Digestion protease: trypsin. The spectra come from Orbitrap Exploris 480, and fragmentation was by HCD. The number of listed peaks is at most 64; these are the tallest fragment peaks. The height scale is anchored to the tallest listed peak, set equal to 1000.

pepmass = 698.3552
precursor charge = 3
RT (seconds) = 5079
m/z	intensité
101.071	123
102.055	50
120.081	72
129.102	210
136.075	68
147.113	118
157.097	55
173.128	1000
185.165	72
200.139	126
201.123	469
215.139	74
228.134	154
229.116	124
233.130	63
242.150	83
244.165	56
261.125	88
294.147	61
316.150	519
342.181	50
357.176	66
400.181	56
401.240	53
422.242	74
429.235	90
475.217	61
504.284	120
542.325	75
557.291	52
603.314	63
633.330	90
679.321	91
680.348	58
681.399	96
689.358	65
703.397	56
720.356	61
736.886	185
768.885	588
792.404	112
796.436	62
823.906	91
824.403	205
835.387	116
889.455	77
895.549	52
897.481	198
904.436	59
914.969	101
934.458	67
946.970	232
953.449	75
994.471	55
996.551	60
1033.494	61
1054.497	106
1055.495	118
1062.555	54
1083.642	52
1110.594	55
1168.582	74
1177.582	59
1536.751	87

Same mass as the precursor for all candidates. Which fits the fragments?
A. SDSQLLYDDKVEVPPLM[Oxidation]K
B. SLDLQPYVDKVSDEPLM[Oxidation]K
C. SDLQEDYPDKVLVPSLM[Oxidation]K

B
The counts of b and y ions that match are 3 for A, 17 for B and 5 for C.

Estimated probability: 99%
Peak annotations: imm. Q 101.071, imm. E 102.055, y_1-H2O 129.102, imm. Y 136.075, y_1 147.113, a_2 173.128, b_2 201.123, internal LD 229.116, internal PY-CO 233.130, internal LQ 242.150, internal PY 261.125, y_2 294.147, b_3 316.150, internal DLQ 357.176, a_4 401.240, b_4 429.235, internal PYVD 475.217, y_4 504.284, b_5 557.291, internal PYVDK 603.314, y_5 633.330, y_12++ 720.356, y_13-CH4SO++ 736.886, y_13++ 768.885, y_14-H2O++ 823.906, y_14-NH3++ 824.403, y_7 835.387, y_15++ 889.455, y_16-CH4SO++ 914.969, y_8 934.458, y_16++ 946.970, y_9 1062.555, y_10 1177.582, y_13 1536.751